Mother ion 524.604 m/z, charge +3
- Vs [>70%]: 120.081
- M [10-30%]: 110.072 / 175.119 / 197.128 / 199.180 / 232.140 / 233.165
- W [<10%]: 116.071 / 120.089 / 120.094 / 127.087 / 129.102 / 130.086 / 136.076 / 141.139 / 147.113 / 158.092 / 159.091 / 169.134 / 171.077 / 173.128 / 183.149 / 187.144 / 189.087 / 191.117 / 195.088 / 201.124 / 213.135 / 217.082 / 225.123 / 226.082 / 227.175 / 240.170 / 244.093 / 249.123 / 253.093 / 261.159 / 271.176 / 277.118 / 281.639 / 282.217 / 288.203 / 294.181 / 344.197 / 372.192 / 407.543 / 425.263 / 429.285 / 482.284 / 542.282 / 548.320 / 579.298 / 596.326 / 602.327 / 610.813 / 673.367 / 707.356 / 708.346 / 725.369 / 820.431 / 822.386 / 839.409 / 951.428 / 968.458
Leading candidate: FLT[Dehydrated]LFENENGHIR
Posterior probability: 85%
Elemental formula: C72H106N20O20
Calculated mass: 1570.7892 Da
Matched intensity: 63%
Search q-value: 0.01
Residues whose order the peaks leave open: F1-L2, L4-F5
Peak assignments: y1+ = 175.119, y2+ = 288.203, y3+ = 425.263, y3++ = 213.135, y4+ = 482.284, y5+ = 596.326, y6+ = 725.369, y7+ = 839.409, y8+ = 968.458, b2+ = 261.159, b3+ = 344.197, y1-NH3+ = 158.092, y2-NH3+ = 271.176, y5-NH3+ = 579.298, y6-H2O+ = 707.356, y6-NH3+ = 708.346, y7-NH3+ = 822.386, y8-NH3+ = 951.428, a2+ = 233.165, int. LT[Dehydrated]-CO = 169.134, int. GH = 195.088, int. LT[Dehydrated] = 197.128, int. EN-H2O = 226.082, int. EN = 244.093, int. FE-CO = 249.123, int. FE = 277.118, Imm-H = 110.072, Imm-F = 120.081

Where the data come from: Protease used: trypsin. Precursors were fragmented using HCD.